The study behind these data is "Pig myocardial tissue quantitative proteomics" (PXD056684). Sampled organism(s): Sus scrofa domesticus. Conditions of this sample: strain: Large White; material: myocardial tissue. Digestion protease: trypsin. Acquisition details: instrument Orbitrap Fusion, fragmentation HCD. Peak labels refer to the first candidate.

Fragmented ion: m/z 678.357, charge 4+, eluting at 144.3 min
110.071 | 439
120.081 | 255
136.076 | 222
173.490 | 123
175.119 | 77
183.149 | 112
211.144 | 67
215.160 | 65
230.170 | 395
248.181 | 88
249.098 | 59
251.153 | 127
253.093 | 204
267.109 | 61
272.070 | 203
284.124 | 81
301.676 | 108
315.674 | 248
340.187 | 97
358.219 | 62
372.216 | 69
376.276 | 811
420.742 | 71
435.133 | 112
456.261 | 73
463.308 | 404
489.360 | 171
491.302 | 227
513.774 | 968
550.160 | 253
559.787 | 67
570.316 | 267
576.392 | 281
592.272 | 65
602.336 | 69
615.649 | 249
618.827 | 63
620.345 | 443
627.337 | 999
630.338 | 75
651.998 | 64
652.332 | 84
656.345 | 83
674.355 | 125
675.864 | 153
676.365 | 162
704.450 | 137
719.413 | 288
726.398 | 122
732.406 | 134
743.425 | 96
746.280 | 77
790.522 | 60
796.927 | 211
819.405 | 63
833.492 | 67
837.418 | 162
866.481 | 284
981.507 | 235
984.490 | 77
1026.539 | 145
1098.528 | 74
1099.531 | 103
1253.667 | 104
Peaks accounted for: 376.276 [y(1)], 491.302 [y(2)], 620.345 [y(3)], 719.413 [y(4)], 866.481 [y(5)], 981.507 [y(6)], 559.787 [y(7)++], 984.490 [y(15)++], 251.153 [b(2)++], 630.338 [b(3)], 315.674 [b(3)++], 743.425 [b(4)], 372.216 [b(4)++], 420.742 [b(5)++], 456.261 [b(6)++], 1026.539 [b(7)], 513.774 [b(7)++], 570.316 [b(8)++], 1253.667 [b(9)], 627.337 [b(9)++], 675.864 [b(10)++], 732.406 [b(11)++], 796.927 [b(12)++], 615.649 [b(14)+++], 602.336 [y(3)-H2O], 726.398 [b(4)-NH3], 618.827 [b(9)-NH3++], 183.149 [internal-LP-CO], 211.144 [internal-LP], 249.098 [internal-EH-H2O], 253.093 [internal-HD], 267.109 [internal-EH], 284.124 [internal-PAD], 340.187 [internal-ELP], 592.272 [internal-PLEHD], 110.071 [imm H], 120.081 [imm F], 230.170 [intact tag], 676.365 [b(10)++ M+1]
Potential peptides:
1. [+229.1629]-RDELPADLNPLEHDFVEDK[+229.1629] (0.99)
Mods: a TMT 6/10/11-plex tag on the N-terminus and a TMT 6/10/11-plex tag on K19
Formula: C114[13C]8H190N28[15N]2O39
Calculated monoisotopic mass: 2709.4016 Da
Matched intensity: 73%
Backbone bonds with an ion: 17 of 18
Neutral mass: 2709.399 Da
Residues the ladder does not order: R1-D2
Further peaks fit a co-eluting peptide: [+229.1629]-EEVSYFNVESQLK[+229.1629], charge 3, m/z 677.37; its peaks: 489.360 [y(2)], 674.355 [b(4)], 704.450 [y(4)], 833.492 [y(5)], 837.418 [b(5)], 1098.528 [b(7)]